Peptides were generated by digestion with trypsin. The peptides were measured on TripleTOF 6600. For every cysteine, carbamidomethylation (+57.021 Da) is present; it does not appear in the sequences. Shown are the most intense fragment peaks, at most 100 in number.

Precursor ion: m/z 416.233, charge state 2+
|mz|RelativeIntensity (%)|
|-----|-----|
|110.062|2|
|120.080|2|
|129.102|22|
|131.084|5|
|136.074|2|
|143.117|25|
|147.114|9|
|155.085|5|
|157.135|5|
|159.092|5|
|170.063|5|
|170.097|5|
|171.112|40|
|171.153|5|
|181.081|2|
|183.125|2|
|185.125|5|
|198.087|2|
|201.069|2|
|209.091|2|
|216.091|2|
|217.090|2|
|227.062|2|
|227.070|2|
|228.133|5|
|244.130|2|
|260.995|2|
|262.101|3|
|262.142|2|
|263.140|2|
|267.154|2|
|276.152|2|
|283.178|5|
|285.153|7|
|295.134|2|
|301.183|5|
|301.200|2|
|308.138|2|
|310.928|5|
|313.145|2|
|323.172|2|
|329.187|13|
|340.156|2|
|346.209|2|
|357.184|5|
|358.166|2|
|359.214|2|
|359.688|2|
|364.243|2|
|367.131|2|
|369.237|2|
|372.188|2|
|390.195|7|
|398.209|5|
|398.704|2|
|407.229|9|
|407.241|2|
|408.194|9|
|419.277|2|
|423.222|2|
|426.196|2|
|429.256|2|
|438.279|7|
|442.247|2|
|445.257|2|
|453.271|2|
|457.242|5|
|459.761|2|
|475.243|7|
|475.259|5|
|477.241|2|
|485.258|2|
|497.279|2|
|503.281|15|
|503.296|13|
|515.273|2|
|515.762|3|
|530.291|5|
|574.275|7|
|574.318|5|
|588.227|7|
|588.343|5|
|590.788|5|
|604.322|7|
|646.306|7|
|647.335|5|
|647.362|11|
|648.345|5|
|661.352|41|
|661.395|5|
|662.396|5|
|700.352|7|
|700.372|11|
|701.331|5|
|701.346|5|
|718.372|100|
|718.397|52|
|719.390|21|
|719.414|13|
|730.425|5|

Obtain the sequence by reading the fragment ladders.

The precursor has m/z 416.233 and charge 2+, which gives a neutral mass of 830.451 Da.

y series | from C-terminus | start H2O + H+ (19.018):
y1 147.114: +128.096 = K
y2 262.142: +115.028 = D
y3 390.195: +128.053 = Q
y4 503.281: +113.086 = L/I
y5 604.322: +101.041 = T
y6 661.352: +57.030 = G
y7 718.372: +57.020 = G
Last y ion to whole peptide (MH+): 113.09 = L/I

b ladder, starting at 1.007 for a proton, read from the N-terminus:
b2 171.112: +170.105 = a gap that could be A + V, or G + L/I
b3 228.133: +57.021 = G
b4 329.187: +101.054 = T

Spectrum assigned to LGGTLQDK (calc. 830.450 Da). Caveat: nothing in these steps tells L from I.

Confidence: near certain, 99%
Identified fragments:
y1	147.114
y2	262.142
y3	390.195
y4	503.281
y5	604.322
y6	661.352
y7	718.372
y7^2+	359.688
b2	171.112
b3	228.133
b4	329.187
y1-H2O	129.102
y2-H2O	244.130
y3-H2O	372.188
y4-H2O	485.258
y7-H2O	700.372
y7-NH3	701.346
a2	143.117
a4	301.183
p-H2O^2+	407.229